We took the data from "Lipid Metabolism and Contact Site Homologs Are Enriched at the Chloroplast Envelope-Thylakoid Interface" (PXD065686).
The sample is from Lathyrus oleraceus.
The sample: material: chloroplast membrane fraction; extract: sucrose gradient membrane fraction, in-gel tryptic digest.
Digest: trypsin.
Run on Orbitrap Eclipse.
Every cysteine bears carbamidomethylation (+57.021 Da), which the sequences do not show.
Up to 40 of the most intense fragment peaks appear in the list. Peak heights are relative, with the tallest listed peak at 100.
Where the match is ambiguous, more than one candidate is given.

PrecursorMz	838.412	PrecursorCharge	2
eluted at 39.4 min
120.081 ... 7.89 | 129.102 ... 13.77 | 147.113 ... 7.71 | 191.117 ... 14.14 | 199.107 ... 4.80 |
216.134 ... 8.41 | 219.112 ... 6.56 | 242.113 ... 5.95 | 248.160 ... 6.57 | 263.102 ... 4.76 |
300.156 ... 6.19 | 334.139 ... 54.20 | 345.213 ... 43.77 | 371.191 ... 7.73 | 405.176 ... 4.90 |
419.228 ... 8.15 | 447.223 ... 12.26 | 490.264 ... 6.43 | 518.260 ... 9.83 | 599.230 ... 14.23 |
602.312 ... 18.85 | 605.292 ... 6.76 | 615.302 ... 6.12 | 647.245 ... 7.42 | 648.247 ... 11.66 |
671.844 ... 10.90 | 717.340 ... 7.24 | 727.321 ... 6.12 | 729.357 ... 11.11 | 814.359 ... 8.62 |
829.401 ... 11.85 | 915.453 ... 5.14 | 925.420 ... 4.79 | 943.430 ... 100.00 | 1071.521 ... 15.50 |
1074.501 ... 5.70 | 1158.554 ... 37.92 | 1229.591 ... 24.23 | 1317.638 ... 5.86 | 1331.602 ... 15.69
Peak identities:
| m/z | ion |
|---|---|
| 147.11 | y1 +K |
| 248.16 | y2 +T |
| 345.21 | y3 +P |
| 602.31 | y6 +AGE |
| 717.34 | y7 +D |
| 943.43 | y9 +PE |
| 1071.52 | y10 +K |
| 1158.55 | y11 +S |
| 1229.59 | y12 +A |
| 615.30 | y12 2+ |
| 671.84 | y13 2+ +L |
| 729.36 | y14 2+ +D |
| 219.11 | b2 +AF |
| 334.14 | b3 +D |
| 447.22 | b4 +L |
| 518.26 | b5 +A |
| 605.29 | b6 +S |
| 1074.50 | b10 |
| 1331.60 | b13 +AGE |
| 129.10 | y1-H2O |
| 925.42 | y9-H2O |
| 191.12 | a2 |
| 419.23 | a4 |
| 490.26 | a5 |
| 829.40 | prec-H2O 2+ |
| 199.11 | int(PT) |
| 216.13 | int(SK) |
| 263.10 | int(FD) |
| 300.16 | int(DLA) |
| 599.23 | int(PEDAGE) |
| 120.08 | Imm-F |
Best match: AFDLASKPEDAGEPTK (prob. 99%)
PTMs: none | Molecular formula: C73H114N18O27 | Monoisotopic mass: 1674.8101 Da | Backbone bonds with an ion: 11 of 15 | Source protein: NAD(P)-binding domain-containing protein (KIW84_076528, A0A9D5A2H6) | Neutral mass: 1674.809 Da | Order not fixed by the main ion series: A1-F2, P8-E9, A11-E13